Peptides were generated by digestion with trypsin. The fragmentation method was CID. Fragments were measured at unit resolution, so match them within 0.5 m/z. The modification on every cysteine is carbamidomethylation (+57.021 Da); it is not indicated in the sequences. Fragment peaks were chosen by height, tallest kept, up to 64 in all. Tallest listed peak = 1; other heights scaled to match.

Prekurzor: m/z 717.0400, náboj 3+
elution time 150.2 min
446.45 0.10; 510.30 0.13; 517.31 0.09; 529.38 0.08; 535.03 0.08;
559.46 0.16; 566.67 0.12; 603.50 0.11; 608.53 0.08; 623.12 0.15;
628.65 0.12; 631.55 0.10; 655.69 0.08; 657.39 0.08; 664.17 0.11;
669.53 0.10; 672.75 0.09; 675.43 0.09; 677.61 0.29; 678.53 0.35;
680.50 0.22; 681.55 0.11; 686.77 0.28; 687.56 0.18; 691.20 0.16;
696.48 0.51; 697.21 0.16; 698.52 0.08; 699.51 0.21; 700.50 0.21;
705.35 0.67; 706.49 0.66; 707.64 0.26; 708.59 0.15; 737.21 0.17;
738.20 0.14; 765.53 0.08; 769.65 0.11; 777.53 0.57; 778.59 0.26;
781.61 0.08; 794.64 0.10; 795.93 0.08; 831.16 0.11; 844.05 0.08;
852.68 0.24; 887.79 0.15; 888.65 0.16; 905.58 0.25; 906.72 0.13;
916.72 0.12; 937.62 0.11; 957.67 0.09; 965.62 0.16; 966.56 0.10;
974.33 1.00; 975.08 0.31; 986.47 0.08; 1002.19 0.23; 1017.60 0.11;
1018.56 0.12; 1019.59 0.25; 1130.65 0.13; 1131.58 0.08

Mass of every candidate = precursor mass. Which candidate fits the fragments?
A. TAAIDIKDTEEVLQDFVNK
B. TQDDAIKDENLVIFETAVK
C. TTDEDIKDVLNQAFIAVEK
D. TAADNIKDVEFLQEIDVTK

TTDEDIKDVLNQAFIAVEK, candidate C.

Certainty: firm
Fragment annotation: 974.33 is y17²⁺, 706.49 is y6, 777.53 is y7, 707.64 is y6 13C, 778.59 is y7 13C, 1019.59 is y9, 905.58 is y8, 852.68 is b15²⁺, 1002.19 is b18²⁺, 559.46 is y5, 623.12 is b11²⁺, 1130.65 is b10, 906.72 is y8 13C, 510.30 is y9²⁺, 916.72 is y16²⁺, 1017.60 is b9, 937.62 is b17²⁺, 446.45 is y4, 794.64 is y14²⁺, 675.43 is b6, 795.93 is b14²⁺, 1131.58 is b10 13C